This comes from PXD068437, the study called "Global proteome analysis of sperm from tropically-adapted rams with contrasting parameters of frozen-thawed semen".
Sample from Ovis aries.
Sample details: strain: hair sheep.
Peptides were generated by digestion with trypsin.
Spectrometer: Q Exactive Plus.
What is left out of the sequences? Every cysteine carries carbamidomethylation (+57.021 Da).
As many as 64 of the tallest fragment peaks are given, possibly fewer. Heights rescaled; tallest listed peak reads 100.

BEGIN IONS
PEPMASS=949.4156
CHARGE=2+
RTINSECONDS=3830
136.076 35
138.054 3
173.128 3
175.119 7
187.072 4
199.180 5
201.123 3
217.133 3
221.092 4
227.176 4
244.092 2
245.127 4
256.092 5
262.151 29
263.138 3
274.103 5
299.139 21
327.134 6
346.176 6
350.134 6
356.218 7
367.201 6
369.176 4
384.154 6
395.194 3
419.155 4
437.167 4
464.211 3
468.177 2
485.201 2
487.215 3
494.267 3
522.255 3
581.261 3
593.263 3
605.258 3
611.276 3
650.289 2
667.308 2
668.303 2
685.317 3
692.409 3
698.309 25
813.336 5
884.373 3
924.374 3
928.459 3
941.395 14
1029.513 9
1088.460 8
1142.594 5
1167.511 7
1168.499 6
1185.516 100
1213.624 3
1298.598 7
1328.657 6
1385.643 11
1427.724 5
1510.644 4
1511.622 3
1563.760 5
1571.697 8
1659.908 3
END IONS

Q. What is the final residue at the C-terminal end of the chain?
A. Arginine [R].

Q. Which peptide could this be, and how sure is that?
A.
* YYGESLPFGADSFSDSR (99%)

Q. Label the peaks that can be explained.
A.
immonium Y	136.076
int. SL-CO	173.128
y1	175.119
int. GE	187.072
int. SL	201.123
int. YG	221.092
int. GAD	244.092
y2-NH3	245.127
int. GES-H2O	256.092
y2	262.151
int. GES	274.103
a2	299.139
b2	327.134
int. YGE	350.134
b3	384.154
int. YGES	437.167
y4	464.211
y11++	593.263
y5	611.276
y6	698.309
y7	813.336
y8	884.373
y9-NH3	924.374
y9	941.395
y10	1088.460
y11-H2O	1167.511
y11-NH3	1168.499
y11	1185.516
y12	1298.598
y13	1385.643
y15	1571.697

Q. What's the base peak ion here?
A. For m/z 1185.516, the assignment is y11: the last 11 residues (PFGADSFSDSR), charge 1+.